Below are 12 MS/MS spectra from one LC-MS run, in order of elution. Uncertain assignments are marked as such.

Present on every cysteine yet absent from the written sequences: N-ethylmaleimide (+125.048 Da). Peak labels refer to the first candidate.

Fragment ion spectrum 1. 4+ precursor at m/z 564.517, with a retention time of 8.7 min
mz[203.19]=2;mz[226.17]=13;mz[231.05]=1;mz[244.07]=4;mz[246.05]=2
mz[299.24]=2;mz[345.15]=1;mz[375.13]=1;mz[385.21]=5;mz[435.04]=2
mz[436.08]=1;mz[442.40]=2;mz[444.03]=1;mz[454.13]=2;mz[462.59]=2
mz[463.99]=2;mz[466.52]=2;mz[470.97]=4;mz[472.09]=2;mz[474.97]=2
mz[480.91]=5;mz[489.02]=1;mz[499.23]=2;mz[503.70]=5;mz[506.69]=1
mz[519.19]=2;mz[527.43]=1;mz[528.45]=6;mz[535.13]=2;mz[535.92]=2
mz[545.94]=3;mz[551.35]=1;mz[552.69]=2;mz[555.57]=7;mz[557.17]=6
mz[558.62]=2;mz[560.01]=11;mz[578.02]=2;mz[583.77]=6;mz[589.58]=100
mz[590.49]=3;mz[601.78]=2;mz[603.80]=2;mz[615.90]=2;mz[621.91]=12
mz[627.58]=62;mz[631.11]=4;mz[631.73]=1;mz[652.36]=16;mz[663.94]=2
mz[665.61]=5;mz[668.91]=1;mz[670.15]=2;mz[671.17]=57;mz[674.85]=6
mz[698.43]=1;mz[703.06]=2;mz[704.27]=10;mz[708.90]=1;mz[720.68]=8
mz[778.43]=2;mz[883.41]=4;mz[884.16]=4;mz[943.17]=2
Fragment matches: 385.21 is y7^2+; 603.80 is y12^2+; 652.36 is y13^2+ +P; 720.68 is y14^2+ +H; 778.43 is y15^2+ +D; 884.16 is y17^2+ +PN; 589.58 is y17^3+; 627.58 is y18^3+ +N; 704.27 is y20^3+ +VM; 244.07 is b3 +GSV; 226.17 is b3-H2O; 671.17 is y19^3+ or b14-NH3^2+; 560.01 is prec-H2O^4+
Rank 1: GSVMNPNDHPHGGGEGRQPVGR
Reliability: 98%
Intensity explained: 68%
Measured neutral mass: 2254.039 Da

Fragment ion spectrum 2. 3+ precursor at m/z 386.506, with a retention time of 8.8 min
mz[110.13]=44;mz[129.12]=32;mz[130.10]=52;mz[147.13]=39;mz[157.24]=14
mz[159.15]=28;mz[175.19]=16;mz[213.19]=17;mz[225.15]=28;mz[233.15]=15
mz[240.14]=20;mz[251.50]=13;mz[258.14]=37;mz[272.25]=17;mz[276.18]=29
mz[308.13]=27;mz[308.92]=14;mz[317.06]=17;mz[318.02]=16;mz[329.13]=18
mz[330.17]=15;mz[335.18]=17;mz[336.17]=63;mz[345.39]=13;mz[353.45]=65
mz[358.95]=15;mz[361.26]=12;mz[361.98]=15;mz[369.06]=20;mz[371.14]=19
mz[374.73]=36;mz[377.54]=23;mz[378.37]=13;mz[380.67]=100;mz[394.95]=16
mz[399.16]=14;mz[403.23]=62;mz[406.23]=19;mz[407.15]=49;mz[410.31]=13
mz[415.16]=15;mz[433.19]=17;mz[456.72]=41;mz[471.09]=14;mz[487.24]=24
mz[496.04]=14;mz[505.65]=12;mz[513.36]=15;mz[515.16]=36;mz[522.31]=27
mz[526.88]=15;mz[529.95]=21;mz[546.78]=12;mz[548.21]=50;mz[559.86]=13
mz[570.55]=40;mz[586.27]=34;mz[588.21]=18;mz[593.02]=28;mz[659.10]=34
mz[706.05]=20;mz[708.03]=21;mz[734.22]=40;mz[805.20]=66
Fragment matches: 147.13 is y1 +K; 276.18 is y2 +E; 407.15 is y3 +M; 805.20 is y6 +PDW; 403.23 is y6^2+; 515.16 is y8^2+ +SH; 129.12 is y1-H2O; 335.18 is b3-H2O; 380.67 is prec-H2O^3+; 110.13 is imm(H); 159.15 is imm(W)
Rank 1: QSHPDWMEK
Reliability: 98%
Intensity explained: 29%
Measured neutral mass: 1156.496 Da

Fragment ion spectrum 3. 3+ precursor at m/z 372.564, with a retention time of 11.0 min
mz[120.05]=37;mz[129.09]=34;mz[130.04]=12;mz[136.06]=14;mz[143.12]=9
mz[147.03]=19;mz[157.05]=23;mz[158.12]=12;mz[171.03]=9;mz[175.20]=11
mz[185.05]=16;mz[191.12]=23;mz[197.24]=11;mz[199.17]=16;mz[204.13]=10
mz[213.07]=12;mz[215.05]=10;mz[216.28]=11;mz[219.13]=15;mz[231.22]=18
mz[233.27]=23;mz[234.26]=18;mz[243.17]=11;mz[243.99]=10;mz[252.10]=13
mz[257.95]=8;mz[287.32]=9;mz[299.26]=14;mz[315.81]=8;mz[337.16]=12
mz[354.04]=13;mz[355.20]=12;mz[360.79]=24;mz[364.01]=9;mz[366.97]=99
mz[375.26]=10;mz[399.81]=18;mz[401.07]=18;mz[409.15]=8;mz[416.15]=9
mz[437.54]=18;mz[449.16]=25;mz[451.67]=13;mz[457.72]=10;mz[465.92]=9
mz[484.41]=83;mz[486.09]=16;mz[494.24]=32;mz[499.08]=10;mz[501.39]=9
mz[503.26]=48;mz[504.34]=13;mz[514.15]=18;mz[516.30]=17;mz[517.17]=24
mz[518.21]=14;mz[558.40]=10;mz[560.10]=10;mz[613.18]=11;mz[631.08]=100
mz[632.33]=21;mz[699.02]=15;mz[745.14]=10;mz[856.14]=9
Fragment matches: 147.03 is y1 +K; 416.15 is y3 +LR; 503.26 is y4 +S; 252.10 is y4^2+; 632.33 is y5 +E; 494.24 is y8^2+ +LEI; 484.41 is b4; 613.18 is b5 +E; 129.09 is y1-H2O; 504.34 is y4 M+1
Rank 1: KLEIESLRK
Reliability: 95%
Intensity explained: 23%
Measured neutral mass: 1114.670 Da

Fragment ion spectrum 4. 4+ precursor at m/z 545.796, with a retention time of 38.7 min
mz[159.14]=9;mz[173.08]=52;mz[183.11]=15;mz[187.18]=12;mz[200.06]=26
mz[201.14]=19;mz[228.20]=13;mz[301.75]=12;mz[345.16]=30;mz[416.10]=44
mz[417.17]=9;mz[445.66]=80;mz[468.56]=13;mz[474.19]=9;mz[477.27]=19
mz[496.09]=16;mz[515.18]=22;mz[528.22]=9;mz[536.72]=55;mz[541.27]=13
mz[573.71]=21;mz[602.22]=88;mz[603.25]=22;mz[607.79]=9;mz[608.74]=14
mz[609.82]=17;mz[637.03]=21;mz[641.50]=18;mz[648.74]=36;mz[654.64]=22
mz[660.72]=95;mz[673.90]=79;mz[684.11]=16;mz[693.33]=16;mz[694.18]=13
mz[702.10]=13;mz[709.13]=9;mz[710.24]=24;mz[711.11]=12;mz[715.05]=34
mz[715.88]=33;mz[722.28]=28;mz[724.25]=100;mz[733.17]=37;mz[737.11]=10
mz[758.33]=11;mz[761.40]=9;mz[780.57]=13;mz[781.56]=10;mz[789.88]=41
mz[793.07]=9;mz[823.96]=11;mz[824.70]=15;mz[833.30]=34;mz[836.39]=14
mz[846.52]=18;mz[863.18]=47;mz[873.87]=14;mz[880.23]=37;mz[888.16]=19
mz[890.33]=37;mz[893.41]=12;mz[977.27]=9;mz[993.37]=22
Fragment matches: -
Rank 1: no confident match
Measured neutral mass: 2179.155 Da

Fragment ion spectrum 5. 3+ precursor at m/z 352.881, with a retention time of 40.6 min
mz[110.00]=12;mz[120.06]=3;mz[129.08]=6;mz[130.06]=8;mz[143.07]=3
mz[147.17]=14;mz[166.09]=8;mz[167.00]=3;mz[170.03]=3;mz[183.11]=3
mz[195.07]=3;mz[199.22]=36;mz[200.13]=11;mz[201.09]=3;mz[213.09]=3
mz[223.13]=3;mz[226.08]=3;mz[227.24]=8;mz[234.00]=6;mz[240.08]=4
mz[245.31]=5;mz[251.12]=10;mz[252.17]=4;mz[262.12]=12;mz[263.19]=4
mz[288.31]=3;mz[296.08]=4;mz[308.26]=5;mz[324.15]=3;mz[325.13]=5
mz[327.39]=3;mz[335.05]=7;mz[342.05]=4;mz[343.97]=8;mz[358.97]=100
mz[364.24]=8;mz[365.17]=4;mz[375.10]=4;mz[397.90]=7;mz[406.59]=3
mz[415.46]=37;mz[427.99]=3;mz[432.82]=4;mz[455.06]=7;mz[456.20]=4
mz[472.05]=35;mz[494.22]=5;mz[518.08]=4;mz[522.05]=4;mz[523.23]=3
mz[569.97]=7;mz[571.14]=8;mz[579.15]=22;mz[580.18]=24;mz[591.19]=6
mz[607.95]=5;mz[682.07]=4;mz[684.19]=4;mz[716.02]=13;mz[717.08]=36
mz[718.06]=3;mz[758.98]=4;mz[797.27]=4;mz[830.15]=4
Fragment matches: 147.17 is y1 +K; 262.12 is y2 +D; 375.10 is y3 +I; 579.15 is y5 +GF; 358.97 is y6^2+ +H; 415.46 is y7^2+ +I; 472.05 is y8^2+ +I; 227.24 is b2 +II; 397.90 is b7^2+; 130.06 is y1-NH3; 199.22 is a2; 110.00 is imm(H); 120.06 is imm(F)
Rank 1: IIIHGFIDK isolated at M+1
Reliability: 90%
Intensity explained: 50%
Measured neutral mass: 1055.621 Da (M+1 peak)

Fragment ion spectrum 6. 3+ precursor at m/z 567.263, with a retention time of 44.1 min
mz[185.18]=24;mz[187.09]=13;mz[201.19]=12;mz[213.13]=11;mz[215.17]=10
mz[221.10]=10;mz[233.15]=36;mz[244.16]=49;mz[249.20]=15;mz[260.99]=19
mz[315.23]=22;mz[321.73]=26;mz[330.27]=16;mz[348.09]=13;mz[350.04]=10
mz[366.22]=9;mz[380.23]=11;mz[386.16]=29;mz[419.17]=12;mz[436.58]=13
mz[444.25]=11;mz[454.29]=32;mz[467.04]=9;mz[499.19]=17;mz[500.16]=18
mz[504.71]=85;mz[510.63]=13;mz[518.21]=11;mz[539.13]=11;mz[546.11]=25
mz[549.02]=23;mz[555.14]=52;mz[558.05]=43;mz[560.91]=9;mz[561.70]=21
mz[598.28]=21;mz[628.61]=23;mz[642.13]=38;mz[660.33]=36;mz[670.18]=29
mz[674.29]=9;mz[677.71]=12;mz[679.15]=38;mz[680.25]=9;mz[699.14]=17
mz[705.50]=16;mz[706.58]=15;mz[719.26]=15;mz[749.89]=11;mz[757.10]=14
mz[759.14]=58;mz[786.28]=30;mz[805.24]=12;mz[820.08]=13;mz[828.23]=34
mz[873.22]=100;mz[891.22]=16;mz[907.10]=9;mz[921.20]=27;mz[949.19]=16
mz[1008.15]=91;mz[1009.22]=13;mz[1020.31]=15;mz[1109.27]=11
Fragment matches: 454.29 is y4; 504.71 is y9^2+; 555.14 is y10^2+ +T; 679.15 is y12^2+ +TF; 786.28 is y14^2+ +DV; 244.16 is b3 +AGD; 444.25 is b5 +VT; 674.29 is b7-H2O
Rank 1: AGDVTFTPDGCGHGLK
Reliability: 90%
Intensity explained: 21%
Measured neutral mass: 1698.767 Da

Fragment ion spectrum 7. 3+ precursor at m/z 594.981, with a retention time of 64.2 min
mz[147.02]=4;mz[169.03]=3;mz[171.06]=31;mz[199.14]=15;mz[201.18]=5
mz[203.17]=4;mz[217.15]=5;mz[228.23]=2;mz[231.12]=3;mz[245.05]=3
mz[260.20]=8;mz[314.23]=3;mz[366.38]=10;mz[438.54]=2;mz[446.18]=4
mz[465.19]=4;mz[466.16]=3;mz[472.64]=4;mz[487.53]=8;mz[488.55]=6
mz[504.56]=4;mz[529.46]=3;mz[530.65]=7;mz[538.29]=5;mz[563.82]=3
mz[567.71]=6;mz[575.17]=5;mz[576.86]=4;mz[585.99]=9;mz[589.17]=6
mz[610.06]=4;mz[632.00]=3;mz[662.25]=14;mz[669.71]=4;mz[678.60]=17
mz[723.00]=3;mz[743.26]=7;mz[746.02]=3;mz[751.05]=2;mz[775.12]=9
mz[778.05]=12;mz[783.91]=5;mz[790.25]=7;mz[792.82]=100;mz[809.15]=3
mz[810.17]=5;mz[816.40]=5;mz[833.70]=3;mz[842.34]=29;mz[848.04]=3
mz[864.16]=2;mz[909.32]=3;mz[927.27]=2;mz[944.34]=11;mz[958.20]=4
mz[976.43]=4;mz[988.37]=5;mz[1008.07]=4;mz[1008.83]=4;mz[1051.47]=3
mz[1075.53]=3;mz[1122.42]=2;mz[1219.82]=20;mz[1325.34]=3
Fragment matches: -
Rank 1: unknown
Measured neutral mass: 1781.921 Da

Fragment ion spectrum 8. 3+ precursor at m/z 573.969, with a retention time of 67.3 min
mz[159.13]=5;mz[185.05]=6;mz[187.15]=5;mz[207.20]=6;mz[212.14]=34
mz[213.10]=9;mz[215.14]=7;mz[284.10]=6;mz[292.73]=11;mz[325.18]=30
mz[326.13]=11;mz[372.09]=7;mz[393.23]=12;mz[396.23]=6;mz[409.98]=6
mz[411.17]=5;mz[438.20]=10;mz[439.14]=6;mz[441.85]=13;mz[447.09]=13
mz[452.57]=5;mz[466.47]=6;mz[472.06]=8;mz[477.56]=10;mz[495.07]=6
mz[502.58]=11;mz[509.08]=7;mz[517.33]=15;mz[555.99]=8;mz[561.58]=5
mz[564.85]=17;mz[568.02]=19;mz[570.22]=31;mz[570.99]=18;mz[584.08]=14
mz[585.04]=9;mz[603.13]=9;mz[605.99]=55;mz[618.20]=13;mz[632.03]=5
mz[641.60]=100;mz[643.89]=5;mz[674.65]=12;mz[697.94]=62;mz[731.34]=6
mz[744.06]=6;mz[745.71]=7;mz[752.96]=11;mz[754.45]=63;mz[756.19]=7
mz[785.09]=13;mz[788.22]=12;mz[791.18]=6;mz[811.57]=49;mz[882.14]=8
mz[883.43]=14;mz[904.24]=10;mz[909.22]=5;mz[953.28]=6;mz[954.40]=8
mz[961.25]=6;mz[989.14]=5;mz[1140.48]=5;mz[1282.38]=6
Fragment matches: -
Rank 1: none found
Measured neutral mass: 1718.885 Da

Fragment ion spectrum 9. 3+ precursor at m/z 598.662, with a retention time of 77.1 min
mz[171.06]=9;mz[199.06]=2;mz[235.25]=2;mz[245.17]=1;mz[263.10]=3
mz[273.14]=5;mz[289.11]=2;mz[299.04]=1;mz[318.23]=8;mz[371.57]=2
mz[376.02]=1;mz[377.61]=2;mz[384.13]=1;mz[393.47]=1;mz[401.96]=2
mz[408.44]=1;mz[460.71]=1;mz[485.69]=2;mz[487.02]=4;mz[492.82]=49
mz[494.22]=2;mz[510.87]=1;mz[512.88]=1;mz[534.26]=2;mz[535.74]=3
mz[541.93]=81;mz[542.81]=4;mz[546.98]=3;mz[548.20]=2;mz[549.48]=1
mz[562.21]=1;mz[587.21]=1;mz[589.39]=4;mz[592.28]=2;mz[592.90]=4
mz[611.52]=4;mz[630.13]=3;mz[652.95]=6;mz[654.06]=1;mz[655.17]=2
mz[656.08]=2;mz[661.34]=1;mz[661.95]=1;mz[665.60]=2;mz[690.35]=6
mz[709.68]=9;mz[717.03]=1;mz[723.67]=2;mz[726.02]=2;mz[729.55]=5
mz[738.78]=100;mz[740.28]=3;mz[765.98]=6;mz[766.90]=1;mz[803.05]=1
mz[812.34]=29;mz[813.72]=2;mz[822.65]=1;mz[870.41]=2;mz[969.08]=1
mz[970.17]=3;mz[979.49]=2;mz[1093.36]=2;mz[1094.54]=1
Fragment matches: 611.52 is y12^2+; 690.35 is y14^2+ +GT; 738.78 is y15^2+ +P; 492.82 is y15^3+; 812.34 is y16^2+ +F; 541.93 is y16^3+; 171.06 is b2 +AV; 318.23 is b3 +F; 652.95 is y13-H2O^2+; 740.28 is b8-H2O; 592.90 is prec-H2O^3+
Rank 1: AVFPGTQGGPLMHVIAAK
Reliability: 98%
Intensity explained: 72%
Measured neutral mass: 1792.964 Da

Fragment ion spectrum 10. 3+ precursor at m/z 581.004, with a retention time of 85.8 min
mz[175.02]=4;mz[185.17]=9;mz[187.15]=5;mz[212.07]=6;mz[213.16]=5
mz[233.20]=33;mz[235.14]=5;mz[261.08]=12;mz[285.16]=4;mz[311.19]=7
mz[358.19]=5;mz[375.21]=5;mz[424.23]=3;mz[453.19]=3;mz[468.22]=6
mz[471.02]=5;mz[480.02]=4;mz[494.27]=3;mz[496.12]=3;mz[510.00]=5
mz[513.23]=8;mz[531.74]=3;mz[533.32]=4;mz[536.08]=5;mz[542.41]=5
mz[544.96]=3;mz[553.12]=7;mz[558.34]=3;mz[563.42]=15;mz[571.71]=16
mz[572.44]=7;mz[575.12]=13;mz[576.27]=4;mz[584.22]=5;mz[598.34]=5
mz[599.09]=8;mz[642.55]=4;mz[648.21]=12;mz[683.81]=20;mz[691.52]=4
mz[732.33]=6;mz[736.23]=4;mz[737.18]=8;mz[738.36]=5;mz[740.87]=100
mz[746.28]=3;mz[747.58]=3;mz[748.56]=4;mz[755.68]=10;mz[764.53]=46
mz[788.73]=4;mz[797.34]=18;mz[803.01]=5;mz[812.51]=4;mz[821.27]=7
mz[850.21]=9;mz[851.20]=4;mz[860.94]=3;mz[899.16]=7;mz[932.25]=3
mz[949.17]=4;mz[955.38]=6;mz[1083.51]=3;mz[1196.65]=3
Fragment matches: 513.23 is y4; 755.68 is y6 +LE; 955.38 is y8 +AE; 1083.51 is y9 +Q; 542.41 is y9^2+; 1196.65 is y10 +L; 599.09 is y10^2+; 648.21 is y11^2+ +V; 683.81 is y12^2+ +A; 740.87 is y13^2+ +N; 797.34 is y14^2+ +L; 261.08 is b2 +FL; 375.21 is b3 +N; 285.16 is y2-H2O; 358.19 is b3-NH3; 233.20 is a2; 575.12 is prec-H2O^3+
Rank 1: FLNAVLQAELEPIRK
Reliability: 99%
Intensity explained: 48%
Measured neutral mass: 1739.990 Da

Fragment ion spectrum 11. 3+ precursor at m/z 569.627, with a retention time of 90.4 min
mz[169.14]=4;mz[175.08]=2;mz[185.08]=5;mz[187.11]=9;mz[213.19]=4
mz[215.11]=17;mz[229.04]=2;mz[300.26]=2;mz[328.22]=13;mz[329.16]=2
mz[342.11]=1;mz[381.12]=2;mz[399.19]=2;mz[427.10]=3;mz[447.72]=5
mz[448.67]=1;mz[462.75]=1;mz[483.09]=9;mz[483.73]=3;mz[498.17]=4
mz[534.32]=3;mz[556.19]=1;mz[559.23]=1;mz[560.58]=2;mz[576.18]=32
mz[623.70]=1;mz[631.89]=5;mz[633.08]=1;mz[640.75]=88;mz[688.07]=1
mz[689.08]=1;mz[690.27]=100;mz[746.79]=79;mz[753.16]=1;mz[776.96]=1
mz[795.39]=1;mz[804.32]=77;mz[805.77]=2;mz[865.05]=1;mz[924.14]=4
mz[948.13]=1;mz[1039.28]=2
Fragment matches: 447.72 is y7^2+; 483.09 is y8^2+ +A; 576.18 is y9^2+ +W; 640.75 is y10^2+ +E; 690.27 is y11^2+ +V; 746.79 is y12^2+ +I; 804.32 is y13^2+ +D; 215.11 is b2 +VD; 328.22 is b3 +I; 427.10 is b4 +V; 631.89 is y10-H2O^2+; 187.11 is a2
Rank 1: VDIVEWASFTPMRR
Reliability: 99%
Intensity explained: 88%
Measured neutral mass: 1705.859 Da

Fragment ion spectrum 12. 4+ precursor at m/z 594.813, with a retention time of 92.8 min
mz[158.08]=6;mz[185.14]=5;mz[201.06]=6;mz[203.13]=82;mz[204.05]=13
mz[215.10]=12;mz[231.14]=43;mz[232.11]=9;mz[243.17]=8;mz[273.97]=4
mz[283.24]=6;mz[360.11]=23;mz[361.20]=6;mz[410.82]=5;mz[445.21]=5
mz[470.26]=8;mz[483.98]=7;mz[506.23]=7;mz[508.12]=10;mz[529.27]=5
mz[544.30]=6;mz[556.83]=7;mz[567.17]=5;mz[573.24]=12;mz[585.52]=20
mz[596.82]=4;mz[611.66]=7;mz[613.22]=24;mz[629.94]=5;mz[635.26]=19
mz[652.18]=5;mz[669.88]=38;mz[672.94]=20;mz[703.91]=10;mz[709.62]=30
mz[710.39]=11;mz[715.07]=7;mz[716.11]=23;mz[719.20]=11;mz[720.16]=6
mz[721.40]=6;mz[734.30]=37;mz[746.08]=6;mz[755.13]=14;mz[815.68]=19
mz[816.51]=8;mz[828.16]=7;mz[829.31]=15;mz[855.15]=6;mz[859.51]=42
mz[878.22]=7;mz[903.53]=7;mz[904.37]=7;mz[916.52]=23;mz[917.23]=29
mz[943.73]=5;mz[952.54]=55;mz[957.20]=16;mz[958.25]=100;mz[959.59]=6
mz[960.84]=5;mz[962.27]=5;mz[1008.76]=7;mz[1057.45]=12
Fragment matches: 508.12 is y4; 556.83 is y9^2+; 613.22 is y10^2+ +I; 669.88 is y11^2+ +L; 734.30 is y12^2+ +E; 859.51 is y14^2+ +SY; 917.23 is y15^2+ +D; 952.54 is y16^2+ +A; 716.11 is y18^3+ +EL; 231.14 is b2 +MV; 360.11 is b3 +E; 544.30 is b5 +LA; 203.13 is a2; 361.20 is b3 M+1
Rank 1: MVELADSYELITRPLHPYTK
Reliability: 99%
Intensity explained: 43%
Measured neutral mass: 2375.223 Da

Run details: Protein cleavage by trypsin. Setup: Orbitrap Fusion Lumos, HCD. The fragment scans are low resolution (about ±0.5 m/z).